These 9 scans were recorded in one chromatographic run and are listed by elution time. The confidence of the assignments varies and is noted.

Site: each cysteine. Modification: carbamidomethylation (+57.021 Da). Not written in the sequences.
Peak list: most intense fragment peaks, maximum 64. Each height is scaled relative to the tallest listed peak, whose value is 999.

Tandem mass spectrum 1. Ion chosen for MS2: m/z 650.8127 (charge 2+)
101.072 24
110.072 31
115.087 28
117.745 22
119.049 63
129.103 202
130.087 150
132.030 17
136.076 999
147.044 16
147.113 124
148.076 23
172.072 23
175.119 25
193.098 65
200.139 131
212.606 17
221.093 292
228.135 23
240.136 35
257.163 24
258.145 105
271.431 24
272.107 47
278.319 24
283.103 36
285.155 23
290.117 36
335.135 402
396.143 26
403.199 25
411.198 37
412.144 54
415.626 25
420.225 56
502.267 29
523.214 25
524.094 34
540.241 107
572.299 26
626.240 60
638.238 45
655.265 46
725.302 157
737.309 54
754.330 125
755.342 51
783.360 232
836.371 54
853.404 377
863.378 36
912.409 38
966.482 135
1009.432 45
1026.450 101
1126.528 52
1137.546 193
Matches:
- YGNIVVDENQK with a sodium ion in place of a proton (+21.982 Da); the site is not settled, fairly high
Peak assignments: 101.072 -> imm Q | 129.103 -> y1-18 | 130.087 -> y1-17 | 136.076 -> imm Y | 147.113 -> y1 | 172.072 -> internal-GN | 193.098 -> a2 | 200.139 -> internal-NI-28 | 221.093 -> b2 | 228.135 -> internal-NI | 257.163 -> y2-18 | 258.145 -> y2-17 | 285.155 -> internal-GNI | 335.135 -> b3 | 523.214 -> y4-17 | 540.241 -> y4 | 638.238 -> y5-17 | 655.265 -> y5 | 737.309 -> y6-17 | 754.330 -> y6 | 836.371 -> y7-17 | 853.404 -> y7 | 912.409 -> b8 | 966.482 -> y8 | 1009.432 -> b9-17 | 1026.450 -> b9 | 1137.546 -> y10

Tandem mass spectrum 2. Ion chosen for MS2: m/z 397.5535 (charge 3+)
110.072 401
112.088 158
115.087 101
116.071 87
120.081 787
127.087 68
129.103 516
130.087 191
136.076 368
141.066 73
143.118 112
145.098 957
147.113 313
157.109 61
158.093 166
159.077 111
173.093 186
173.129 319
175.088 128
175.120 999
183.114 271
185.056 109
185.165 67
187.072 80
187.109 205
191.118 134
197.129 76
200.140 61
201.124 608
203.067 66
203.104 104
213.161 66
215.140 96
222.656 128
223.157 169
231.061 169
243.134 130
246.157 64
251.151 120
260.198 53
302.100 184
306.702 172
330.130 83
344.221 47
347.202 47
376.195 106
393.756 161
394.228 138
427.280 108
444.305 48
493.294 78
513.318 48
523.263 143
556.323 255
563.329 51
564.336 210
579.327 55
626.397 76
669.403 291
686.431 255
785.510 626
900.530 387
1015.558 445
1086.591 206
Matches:
- TADDVLEIRR as its M+3 isotope, fairly high
Cleavages seen: 7 of 9
Peak assignments: 112.088 -> imm R-17 | 145.098 -> a2 | 157.109 -> y1-18 | 158.093 -> y1-17 | 173.093 -> b2 | 175.120 -> y1 | 222.656 -> y3^2+ | 302.100 -> internal-ADD | 330.130 -> internal-DDV | 427.280 -> y3-17 | 444.305 -> y3 | 556.323 -> y4-17 | 669.403 -> y5-17 | 686.431 -> y5 | 785.510 -> y6 | 900.530 -> y7 | 1015.558 -> y8 | 1086.591 -> y9

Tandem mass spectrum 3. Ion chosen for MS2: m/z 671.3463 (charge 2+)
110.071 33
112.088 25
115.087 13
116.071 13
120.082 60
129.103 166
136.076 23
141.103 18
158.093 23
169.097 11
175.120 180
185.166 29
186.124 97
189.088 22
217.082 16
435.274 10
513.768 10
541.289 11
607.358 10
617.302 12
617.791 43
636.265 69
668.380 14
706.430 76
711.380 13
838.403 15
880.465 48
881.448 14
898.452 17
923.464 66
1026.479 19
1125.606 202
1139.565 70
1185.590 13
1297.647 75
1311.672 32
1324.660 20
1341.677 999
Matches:
- SEGKPDVATFLR with a sodium ion in place of a proton (+21.982 Da); the site is not settled, low
Peak assignments: 112.088 -> imm R-17 | 120.082 -> imm F | 158.093 -> y1-17 | 175.120 -> y1 | 189.088 -> a2 | 217.082 -> b2 | 435.274 -> y3 | 607.358 -> y5 | 636.265 -> b6 | 706.430 -> y6 | 923.464 -> y8-17 | 1125.606 -> y10 | 1341.677 -> precursor

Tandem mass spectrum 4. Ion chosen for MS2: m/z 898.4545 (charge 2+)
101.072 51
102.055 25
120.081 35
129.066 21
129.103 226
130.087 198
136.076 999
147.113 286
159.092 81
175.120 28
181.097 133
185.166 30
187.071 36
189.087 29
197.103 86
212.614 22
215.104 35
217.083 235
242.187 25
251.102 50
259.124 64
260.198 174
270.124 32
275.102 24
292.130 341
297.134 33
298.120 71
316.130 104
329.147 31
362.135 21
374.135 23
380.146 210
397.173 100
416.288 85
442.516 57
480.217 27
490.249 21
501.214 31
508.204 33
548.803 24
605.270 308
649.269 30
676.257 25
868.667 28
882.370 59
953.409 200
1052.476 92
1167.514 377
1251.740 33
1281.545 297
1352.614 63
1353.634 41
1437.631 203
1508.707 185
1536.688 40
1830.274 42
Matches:
- GRFEDGYGAVN[Deamidated]NVGVIK, fairly high
- GRFEDGYGAVNN[Deamidated]VGVIK, very low
The doubt is over which residue is modified.
Precursor mass error: +2.4 ppm | Cleavages seen: 11 of 16
Peak assignments (top candidate): 101.072 -> internal-GA-28 | 102.055 -> imm E | 120.081 -> imm F | 129.066 -> internal-GA | 129.103 -> y1-18 | 130.087 -> y1-17 | 136.076 -> imm Y | 147.113 -> y1 | 197.103 -> b2-17 | 215.104 -> internal-VN[Deamidated] | 242.187 -> y2-18 | 260.198 -> y2 | 292.130 -> internal-YGA | 329.147 -> internal-VN[Deamidated]N | 416.288 -> y4 | 490.249 -> b4 | 605.270 -> b5 | 882.370 -> b8 | 953.409 -> b9 | 1052.476 -> b10 | 1167.514 -> b11 | 1281.545 -> b12 | 1437.631 -> b14 | 1508.707 -> a15 | 1536.688 -> b15

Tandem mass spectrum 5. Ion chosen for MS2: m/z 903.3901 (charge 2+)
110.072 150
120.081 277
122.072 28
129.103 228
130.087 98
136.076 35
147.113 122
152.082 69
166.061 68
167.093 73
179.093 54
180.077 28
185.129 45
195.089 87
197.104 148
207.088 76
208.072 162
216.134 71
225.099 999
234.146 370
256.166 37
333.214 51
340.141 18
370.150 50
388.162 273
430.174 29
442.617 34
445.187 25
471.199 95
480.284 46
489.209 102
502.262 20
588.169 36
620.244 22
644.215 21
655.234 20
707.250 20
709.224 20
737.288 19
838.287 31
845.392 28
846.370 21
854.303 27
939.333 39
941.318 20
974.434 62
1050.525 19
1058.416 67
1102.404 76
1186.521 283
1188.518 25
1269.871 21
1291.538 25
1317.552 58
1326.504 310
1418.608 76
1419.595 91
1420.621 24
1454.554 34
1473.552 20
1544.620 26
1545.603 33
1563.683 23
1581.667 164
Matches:
- SHYTMPDEVEDFVSK with a sodium ion in place of a proton (+21.982 Da) (unlocalised), fairly high
Peak assignments: 110.072 -> imm H | 120.081 -> imm F | 129.103 -> y1-18 | 130.087 -> y1-17 | 136.076 -> imm Y | 147.113 -> y1 | 197.104 -> a2 | 207.088 -> b2-18 | 216.134 -> y2-18 | 225.099 -> b2 | 234.146 -> y2 | 333.214 -> y3 | 370.150 -> b3-18 | 388.162 -> b3 | 471.199 -> b4-18 | 480.284 -> y4 | 489.209 -> b4 | 620.244 -> b5 | 707.250 -> internal-PDEVE[Cation:Na]D | 737.288 -> b12^2+ | 845.392 -> y7 | 974.434 -> y8 | 1186.521 -> y10 | 1317.552 -> y11 | 1326.504 -> b11 | 1418.608 -> y12 | 1473.552 -> b12 | 1563.683 -> y13-18 | 1581.667 -> y13

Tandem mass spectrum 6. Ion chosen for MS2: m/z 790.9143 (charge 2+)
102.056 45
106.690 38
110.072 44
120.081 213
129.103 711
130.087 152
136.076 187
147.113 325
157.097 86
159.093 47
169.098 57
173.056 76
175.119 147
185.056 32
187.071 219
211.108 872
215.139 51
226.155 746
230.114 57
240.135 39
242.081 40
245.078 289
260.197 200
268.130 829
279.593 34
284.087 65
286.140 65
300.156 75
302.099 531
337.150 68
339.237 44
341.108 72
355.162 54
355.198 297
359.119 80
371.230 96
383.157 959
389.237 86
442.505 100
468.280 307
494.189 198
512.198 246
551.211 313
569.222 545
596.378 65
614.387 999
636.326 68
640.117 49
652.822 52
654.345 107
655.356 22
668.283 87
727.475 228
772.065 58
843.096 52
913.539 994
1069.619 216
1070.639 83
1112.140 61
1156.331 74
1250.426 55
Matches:
- LN[Ammonia-loss]GDEGVGELPKELK, medium
Peak assignments: 102.056 -> imm E | 129.103 -> y1-18 | 130.087 -> y1-17 | 147.113 -> y1 | 157.097 -> internal-GV | 173.056 -> internal-GD | 187.071 -> internal-EG | 211.108 -> b2 | 226.155 -> internal-PK | 240.135 -> a3 | 245.078 -> internal-DE | 260.197 -> y2 | 268.130 -> b3 | 284.087 -> internal-GDE-18 | 286.140 -> internal-EGV | 300.156 -> internal-GEL | 302.099 -> internal-GDE | 339.237 -> internal-LPK | 355.162 -> a4 | 355.198 -> internal-PKE | 359.119 -> internal-GDEG | 371.230 -> y3-18 | 383.157 -> b4 | 389.237 -> y3 | 468.280 -> internal-ELPK | 494.189 -> b5-18 | 512.198 -> b5 | 551.211 -> b6-18 | 569.222 -> b6 | 596.378 -> y5-18 | 614.387 -> y5 | 668.283 -> b7 | 727.475 -> y6 | 913.539 -> y8 | 1069.619 -> y10

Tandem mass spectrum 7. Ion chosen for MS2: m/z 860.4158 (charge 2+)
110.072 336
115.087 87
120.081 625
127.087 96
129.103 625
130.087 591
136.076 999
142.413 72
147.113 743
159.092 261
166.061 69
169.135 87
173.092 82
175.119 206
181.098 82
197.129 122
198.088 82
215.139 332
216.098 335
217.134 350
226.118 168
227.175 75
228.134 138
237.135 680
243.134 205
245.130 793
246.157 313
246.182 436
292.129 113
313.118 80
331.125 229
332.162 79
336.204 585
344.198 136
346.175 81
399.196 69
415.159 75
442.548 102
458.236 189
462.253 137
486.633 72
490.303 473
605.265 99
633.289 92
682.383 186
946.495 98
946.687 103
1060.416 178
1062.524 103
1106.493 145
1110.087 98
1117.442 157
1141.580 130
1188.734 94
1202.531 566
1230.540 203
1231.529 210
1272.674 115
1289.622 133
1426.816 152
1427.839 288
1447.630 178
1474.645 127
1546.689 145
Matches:
- TNDTFTATADGLPFVK and a sodium ion in place of a proton (+21.982 Da), position not fixed by the fragments, fairly high
Peak assignments: 120.081 -> imm F | 129.103 -> y1-18 | 130.087 -> y1-17 | 147.113 -> y1 | 198.088 -> b2-18 | 216.098 -> b2 | 246.182 -> y2 | 313.118 -> b3-18 | 331.125 -> b3 | 344.198 -> internal-PFV | 490.303 -> y4 | 1060.416 -> b10 | 1117.442 -> b11 | 1141.580 -> y11 | 1474.645 -> b14

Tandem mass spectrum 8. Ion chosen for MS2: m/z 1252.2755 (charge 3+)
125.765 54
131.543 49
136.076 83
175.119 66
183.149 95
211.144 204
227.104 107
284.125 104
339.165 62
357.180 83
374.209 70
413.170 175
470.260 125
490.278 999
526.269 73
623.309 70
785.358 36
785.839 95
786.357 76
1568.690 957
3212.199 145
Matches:
- INELLSCLMTLLPEGEPLYPPDFYTDQDPAFR, low
Peak assignments: 136.076 -> imm Y | 175.119 -> y1 | 183.149 -> internal-LP-28 | 211.144 -> internal-LP | 227.104 -> internal-PE | 284.125 -> internal-PEG | 339.165 -> b3-18 | 357.180 -> b3 | 374.209 -> internal-PLY | 413.170 -> internal-PEGE | 470.260 -> b4 | 490.278 -> y4 | 623.309 -> internal-PEGEPL | 1568.690 -> y13

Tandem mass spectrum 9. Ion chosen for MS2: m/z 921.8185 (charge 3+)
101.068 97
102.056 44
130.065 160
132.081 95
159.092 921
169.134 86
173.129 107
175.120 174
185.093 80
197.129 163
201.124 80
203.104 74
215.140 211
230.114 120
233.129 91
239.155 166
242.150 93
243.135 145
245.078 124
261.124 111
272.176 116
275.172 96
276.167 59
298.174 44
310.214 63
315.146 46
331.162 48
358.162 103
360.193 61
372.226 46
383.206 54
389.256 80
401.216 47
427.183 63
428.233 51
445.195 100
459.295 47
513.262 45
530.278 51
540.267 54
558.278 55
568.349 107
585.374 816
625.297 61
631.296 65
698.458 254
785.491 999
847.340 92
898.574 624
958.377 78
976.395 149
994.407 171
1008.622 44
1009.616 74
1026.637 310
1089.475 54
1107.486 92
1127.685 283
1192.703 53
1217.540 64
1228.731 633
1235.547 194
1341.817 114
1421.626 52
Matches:
- LEGTEDDSFIQWITTQLSLPVLTR as its M+1 isotope, high
Cleavages seen: 16 of 23
Peak assignments: 102.056 -> imm E | 159.092 -> imm W | 169.134 -> internal-PV-28 | 173.129 -> internal-LS-28 | 175.120 -> y1 | 185.093 -> internal-TT-18 | 197.129 -> internal-PV | 201.124 -> internal-LS | 203.104 -> internal-TT | 215.140 -> a2 | 230.114 -> internal-TQ | 242.150 -> internal-IQ | 243.135 -> b2 | 245.078 -> internal-ED | 276.167 -> y2 | 310.214 -> internal-LPV | 315.146 -> internal-QW | 331.162 -> internal-TTQ | 372.226 -> y3-17 | 389.256 -> y3 | 428.233 -> internal-IQW | 568.349 -> y5-17 | 585.374 -> y5 | 698.458 -> y6 | 785.491 -> y7 | 847.340 -> b8 | 898.574 -> y8 | 976.395 -> b9-18 | 994.407 -> b9 | 1008.622 -> y9-18 | 1009.616 -> y9-17 | 1026.637 -> y9 | 1089.475 -> b10-18 | 1107.486 -> b10 | 1127.685 -> y10 | 1217.540 -> b11-18 | 1228.731 -> y11 | 1235.547 -> b11 | 1341.817 -> y12 | 1421.626 -> b12

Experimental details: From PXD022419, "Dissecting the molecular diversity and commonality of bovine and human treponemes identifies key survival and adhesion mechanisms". The sample: material: cell pellet. For digestion, trypsin was used. For these measurements the instrument was Q Exactive.